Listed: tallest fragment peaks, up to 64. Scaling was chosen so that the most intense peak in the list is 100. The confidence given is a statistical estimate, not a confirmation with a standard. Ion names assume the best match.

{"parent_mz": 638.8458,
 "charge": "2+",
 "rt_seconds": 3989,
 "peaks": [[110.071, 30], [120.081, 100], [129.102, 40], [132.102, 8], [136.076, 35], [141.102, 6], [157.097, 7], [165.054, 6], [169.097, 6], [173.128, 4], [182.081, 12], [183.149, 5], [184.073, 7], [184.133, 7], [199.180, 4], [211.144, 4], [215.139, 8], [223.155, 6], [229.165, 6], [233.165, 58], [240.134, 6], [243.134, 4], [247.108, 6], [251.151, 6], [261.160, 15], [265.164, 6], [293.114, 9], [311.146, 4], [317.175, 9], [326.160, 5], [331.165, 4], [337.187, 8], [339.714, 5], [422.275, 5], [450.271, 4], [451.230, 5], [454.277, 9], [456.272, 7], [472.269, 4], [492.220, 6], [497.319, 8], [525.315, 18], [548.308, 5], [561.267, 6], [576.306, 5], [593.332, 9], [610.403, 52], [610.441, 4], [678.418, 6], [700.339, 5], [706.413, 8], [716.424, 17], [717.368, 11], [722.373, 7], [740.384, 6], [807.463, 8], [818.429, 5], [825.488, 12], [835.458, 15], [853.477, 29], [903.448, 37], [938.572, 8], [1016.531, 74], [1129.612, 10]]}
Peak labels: 110.071: H immonium, 120.081: F immonium, 136.076: Y immonium, 182.081: y1, 215.139: LE-CO internal, 223.155: HL-CO internal, 233.165: a2, 243.134: LE internal, 251.151: HL internal, 261.160: b2, 293.114: y2-H2O, 456.272: LWR internal, 548.308: b8(2+), 561.267: y4, 593.332: LWRH internal, 700.339: y5-NH3, 716.424: b5, 717.368: y5, 825.488: a6, 853.477: b6, 903.448: y6, 1016.531: y7, 1129.612: y8
First choice: FILWRHLEY (confidence 0.99)
Modified residues: none; Molecular formula: C64H89N15O13; Theoretical neutral mass: 1275.6764 Da; Mass error: +0.5 ppm; Cleavages seen: 7 of 8; Organism: Homo sapiens; Measured neutral mass: 1275.677 Da; Order taken from the database: L7-E8

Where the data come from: Source organism: Homo sapiens. Enzyme field: none; sample not digested. Analysis was carried out on orbitrap.